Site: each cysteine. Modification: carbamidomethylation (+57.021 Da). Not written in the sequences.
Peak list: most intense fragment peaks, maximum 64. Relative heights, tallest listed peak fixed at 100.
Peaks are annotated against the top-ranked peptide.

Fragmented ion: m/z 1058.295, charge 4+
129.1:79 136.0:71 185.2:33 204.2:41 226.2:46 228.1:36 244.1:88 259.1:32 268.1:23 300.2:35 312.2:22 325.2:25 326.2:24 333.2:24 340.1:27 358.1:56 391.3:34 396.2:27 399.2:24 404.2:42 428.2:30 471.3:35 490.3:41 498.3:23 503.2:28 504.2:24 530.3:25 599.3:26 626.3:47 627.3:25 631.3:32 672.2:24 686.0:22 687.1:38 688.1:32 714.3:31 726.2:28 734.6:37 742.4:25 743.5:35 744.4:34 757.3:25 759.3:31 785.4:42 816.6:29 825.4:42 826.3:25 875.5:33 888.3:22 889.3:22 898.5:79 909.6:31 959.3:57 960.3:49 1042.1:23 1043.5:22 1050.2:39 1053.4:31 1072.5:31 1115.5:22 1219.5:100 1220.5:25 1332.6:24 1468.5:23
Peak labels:
204.2	y2 +GK
333.2	y3 +E
404.2	y4 +A
503.2	y5 +V
631.3	y6 +Q
759.3	y7 +Q
888.3	y8 +E
959.3	y9 +A
1072.5	y10 +I
686.0	y13^2 +LNA
259.1	b2 +EE
358.1	b3 +V
687.1	b12^2
743.5	b13^2 +L
129.1	y1-H2O
742.4	y7-NH3
340.1	b3-H2O
136.0	immonium Y
Peptide matches: {"EEVMLTCRPGQALYVINPSTLVQYPLNAIAEQQVAEGK": 0.90}
PTMs: only the fixed ones
Calculated mass: 4229.1501 Da
Intensity explained: 31%
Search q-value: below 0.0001
Neutral mass: 4229.151 Da

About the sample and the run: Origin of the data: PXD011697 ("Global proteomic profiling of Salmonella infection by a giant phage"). The material is from Salmonella phage SPN3US. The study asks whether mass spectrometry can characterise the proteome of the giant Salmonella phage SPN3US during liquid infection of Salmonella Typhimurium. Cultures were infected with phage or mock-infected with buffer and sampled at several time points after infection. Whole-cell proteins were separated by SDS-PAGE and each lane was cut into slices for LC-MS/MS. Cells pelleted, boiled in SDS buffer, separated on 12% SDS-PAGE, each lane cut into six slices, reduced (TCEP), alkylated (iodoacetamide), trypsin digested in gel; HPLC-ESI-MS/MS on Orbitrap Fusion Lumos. Sample details: material: cells; medium: M9CA medium with glucose. Proteins were subjected to digestion with trypsin. Source instrument: Orbitrap Fusion Lumos. The fragment scans are low resolution (about ±0.5 m/z).